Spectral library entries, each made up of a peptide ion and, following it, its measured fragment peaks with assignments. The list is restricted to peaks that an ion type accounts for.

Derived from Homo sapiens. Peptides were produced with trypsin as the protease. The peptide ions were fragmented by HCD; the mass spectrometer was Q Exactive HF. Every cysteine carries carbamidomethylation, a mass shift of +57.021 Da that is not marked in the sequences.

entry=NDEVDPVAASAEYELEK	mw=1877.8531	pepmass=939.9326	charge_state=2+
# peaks
m/z:147.113; abundance:64; label:y1
m/z:169.135; abundance:99; label:internal PV-CO
m/z:197.129; abundance:109; label:internal PV
m/z:202.083; abundance:87; label:a2
m/z:213.051; abundance:126; label:b2-NH3
m/z:230.077; abundance:679; label:b2
m/z:245.075; abundance:72; label:internal DE
m/z:342.092; abundance:145; label:b3-NH3
m/z:344.143; abundance:76; label:internal DEV
m/z:359.120; abundance:999; label:b3
m/z:441.166; abundance:68; label:b4-NH3
m/z:458.190; abundance:165; label:b4
m/z:518.280; abundance:70; label:y4
m/z:555.201; abundance:65; label:b5-H2O
m/z:573.213; abundance:104; label:b5
m/z:681.345; abundance:127; label:y5
m/z:810.383; abundance:83; label:y6
m/z:881.416; abundance:130; label:y7
m/z:968.454; abundance:225; label:y8
m/z:1039.483; abundance:263; label:y9
m/z:1110.530; abundance:404; label:y10
m/z:1209.587; abundance:83; label:y11
m/z:1306.655; abundance:807; label:y12
m/z:1421.692; abundance:406; label:y13
m/z:1520.745; abundance:92; label:y14
Chance of being right: 99%